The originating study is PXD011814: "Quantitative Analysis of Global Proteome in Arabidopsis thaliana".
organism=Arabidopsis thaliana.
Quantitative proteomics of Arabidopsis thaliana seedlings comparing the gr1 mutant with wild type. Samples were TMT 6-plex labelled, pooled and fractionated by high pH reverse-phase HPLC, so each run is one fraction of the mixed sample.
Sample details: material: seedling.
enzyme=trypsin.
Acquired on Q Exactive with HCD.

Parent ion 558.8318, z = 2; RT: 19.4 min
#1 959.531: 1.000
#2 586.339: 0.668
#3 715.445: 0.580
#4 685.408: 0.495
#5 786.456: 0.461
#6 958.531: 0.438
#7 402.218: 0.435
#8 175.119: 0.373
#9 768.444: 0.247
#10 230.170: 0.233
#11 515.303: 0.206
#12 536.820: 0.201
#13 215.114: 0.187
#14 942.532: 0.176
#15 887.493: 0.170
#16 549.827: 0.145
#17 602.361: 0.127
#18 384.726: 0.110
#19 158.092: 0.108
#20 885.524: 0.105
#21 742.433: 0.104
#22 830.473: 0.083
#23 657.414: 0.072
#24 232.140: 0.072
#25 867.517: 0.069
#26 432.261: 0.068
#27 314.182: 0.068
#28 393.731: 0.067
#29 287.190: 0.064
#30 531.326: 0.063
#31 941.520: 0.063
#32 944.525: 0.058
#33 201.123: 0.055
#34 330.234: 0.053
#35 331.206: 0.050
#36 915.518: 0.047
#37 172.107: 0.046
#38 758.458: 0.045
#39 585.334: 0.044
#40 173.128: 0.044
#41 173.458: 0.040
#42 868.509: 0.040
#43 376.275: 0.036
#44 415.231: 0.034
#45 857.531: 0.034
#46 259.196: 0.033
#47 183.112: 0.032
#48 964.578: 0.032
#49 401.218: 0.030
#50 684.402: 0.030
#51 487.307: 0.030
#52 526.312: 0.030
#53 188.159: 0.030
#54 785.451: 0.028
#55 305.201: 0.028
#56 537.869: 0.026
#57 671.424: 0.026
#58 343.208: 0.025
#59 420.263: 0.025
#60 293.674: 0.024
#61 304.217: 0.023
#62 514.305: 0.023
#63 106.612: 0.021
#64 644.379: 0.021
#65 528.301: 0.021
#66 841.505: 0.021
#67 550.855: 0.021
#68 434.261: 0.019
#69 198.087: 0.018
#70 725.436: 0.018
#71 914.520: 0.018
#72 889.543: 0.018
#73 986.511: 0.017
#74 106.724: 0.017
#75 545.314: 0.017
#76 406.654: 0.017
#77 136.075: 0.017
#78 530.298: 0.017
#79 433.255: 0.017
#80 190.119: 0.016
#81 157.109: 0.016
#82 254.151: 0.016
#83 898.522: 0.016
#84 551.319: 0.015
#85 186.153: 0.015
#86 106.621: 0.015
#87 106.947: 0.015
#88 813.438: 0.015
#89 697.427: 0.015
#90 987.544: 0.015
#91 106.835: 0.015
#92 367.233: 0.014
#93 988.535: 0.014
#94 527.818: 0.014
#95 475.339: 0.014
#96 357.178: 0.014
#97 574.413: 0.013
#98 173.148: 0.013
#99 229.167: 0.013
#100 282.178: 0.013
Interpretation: (+229.16)-GDLAVTVGR 99%
Formula: C45[13C]4H86N13[15N]O15; Mass error: -1.0 ppm
Fragment ions: b4 = 586.339 | y7 = 715.445 | b5 = 685.408 | b6 = 786.456 | b2 = 402.218 | y1 = 175.119 | b6-H2O = 768.444 | intact tag = 230.170 | b3 = 515.303 | y2-NH3 = 215.114 | precursor-H2O^2 = 549.827 | y6 = 602.361 | y1-NH3 = 158.092 | b7 = 885.524 | y8 = 830.473 | a5 = 657.414 | y2 = 232.140 | b7-H2O = 867.517 | y4 = 432.261 | y3-NH3 = 314.182 | b1 = 287.190 | y5 = 531.326 | int VT = 201.123 | y3 = 331.206 | a6 = 758.458 | y6-NH3 = 585.334 | int VT-CO = 173.128 | y4-NH3 = 415.231 | a7 = 857.531 | a1 = 259.196 | int VT-H2O = 183.112 | a3 = 487.307 | y1-H2O = 157.109 | y8-NH3 = 813.438